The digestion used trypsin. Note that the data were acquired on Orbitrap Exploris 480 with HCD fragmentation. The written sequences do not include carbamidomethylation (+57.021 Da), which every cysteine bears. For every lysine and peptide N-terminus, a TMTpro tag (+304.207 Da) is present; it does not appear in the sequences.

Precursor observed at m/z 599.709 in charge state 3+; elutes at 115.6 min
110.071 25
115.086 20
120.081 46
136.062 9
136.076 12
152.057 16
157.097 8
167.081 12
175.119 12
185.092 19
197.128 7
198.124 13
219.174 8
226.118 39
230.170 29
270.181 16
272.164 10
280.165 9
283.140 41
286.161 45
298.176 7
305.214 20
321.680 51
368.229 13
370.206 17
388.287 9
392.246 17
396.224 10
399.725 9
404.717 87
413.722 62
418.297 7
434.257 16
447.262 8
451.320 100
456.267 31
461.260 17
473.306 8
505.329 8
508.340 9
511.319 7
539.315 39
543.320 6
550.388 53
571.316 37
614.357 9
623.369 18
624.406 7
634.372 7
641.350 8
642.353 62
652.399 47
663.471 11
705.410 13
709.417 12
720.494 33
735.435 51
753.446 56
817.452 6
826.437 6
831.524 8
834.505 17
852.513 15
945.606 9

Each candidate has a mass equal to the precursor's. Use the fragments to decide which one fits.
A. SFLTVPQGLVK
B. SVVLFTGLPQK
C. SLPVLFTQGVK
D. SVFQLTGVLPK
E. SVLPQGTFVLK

SFLTVPQGLVK, choice A. Matched fragment ions of the b and y series: 11 for A, 2 for B, 4 for C, 2 for D and 3 for E.

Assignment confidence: secure, 99%
Peak identities:
120.08,imm(F)
270.18,internal GLV
280.17,internal TVP-H2O
283.14,internal PQG
298.18,internal TVP
305.21,intact tag
392.25,b1
396.22,internal PQGL
451.32,y1
473.31,y6++
511.32,a2
539.32,b2
550.39,y2
624.41,a3
652.40,b3
663.47,y3
720.49,y4
735.44,b4-H2O
753.45,b4
831.52,y5-NH3
834.51,b5-H2O
852.51,b5
945.61,y6